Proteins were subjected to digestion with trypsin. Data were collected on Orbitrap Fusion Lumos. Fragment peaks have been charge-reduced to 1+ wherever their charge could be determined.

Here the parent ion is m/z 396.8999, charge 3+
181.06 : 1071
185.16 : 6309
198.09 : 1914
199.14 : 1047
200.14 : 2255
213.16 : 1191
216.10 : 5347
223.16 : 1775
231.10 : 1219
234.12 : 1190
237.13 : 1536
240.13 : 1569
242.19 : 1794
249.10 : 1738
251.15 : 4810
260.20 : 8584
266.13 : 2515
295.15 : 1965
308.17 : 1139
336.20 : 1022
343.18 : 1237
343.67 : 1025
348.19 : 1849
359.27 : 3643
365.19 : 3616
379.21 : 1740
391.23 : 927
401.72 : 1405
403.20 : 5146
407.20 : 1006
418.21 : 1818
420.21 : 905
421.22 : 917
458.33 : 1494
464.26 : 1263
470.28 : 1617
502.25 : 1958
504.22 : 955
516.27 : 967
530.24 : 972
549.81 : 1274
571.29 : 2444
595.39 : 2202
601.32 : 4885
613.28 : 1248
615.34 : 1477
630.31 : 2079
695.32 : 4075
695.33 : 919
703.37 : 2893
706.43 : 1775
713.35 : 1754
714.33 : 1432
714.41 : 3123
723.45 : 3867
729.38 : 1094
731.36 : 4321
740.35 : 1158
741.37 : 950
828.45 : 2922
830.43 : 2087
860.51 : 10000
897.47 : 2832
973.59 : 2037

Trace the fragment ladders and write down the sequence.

The precursor, m/z 396.8999 with charge state 3+, has neutral mass 1187.678 Da.

Reading from the C-terminal end, the y series starts at water plus a proton (19.018):
y2 260.20: +241.18 = a gap that may be K + L/I (this step gives no order)
y3 359.27: +99.07 = V
y4 458.33: +99.06 = V
y5 595.39: +137.06 = H
y6 723.45: +128.06 = Q
y7 860.51: +137.06 = H
y8 973.59: +113.08 = L/I
Mass difference, last y ion to MH+: 215.10 = a gap that may be N + T, or Q + S (this step gives no order)

b series | from N-terminus | start H+ (1.007):
b2 216.10: +215.09 = a gap that may be N + T, or Q + S (this step gives no order)
b(n) 731.36: +515.26 = a gap, not read here
b(n) 830.43: +99.07 = V
Remaining mass between the last b ion and MH+ - H2O: 340.24 = a gap, not read here

From these steps alone: <gap 215.09>LHQHVV<gap 241.18>. Each L may be isoleucine.

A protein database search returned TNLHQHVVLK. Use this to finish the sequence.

215.09: TN, 215.091 by calculation
241.18: LK, 241.179 by calculation
Peptide mass: 1187.677 Da (calculated).

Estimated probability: 99%
Peak identities: 260.20 is y(2), 359.27 is y(3), 458.33 is y(4), 595.39 is y(5), 723.45 is y(6), 860.51 is y(7), 973.59 is y(8), 216.10 is b(2), 731.36 is b(6), 830.43 is b(7), 242.19 is y(2)-H2O, 706.43 is y(6)-NH3, 198.09 is b(2)-H2O, 713.35 is b(6)-H2O, 714.33 is b(6)-NH3, 407.20 is b(7)-NH3^2, 703.37 is a(6), 391.23 is precursor-NH3^3, 336.20 is int. HVV, 365.19 is int. NLH, 379.21 is int. LHQ, 464.26 is int. QHVV, 502.25 is int. HQHV, 516.27 is int. LHQH